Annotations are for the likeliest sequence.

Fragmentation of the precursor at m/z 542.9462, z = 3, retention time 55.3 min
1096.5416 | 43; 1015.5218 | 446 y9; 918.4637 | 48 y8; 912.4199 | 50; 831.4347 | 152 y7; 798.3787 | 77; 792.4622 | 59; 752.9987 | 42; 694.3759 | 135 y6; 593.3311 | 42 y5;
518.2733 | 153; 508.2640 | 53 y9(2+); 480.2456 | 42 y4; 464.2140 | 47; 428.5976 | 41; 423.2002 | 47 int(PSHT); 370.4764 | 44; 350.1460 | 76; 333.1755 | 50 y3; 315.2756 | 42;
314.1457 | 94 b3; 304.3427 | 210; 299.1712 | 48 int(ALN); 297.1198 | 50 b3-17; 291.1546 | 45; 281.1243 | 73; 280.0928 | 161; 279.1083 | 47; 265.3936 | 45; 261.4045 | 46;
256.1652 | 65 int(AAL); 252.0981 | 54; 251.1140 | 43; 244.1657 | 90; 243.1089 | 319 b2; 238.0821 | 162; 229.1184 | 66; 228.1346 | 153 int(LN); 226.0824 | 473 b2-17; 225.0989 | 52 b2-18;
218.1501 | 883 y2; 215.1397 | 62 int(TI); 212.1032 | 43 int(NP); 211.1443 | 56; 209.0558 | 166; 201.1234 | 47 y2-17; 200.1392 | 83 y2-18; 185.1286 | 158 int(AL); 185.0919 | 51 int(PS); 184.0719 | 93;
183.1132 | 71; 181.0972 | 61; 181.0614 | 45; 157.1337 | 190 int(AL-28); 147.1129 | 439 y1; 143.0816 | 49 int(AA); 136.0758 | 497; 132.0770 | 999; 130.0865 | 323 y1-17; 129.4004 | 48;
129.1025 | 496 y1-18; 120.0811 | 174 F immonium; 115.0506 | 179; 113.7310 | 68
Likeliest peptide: NQAALNPSHTIFDAK
Match probability: 0.99
Chemical formula: C71H111N21O23 | Calculated mass: 1625.8162 Da | Explained intensity: 57% | Bond coverage: 11 of 14 | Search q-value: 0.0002 | Order not shown by the fragments: N1-Q2, A4-N6

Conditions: Digest: trypsin. Recorded on Q Exactive.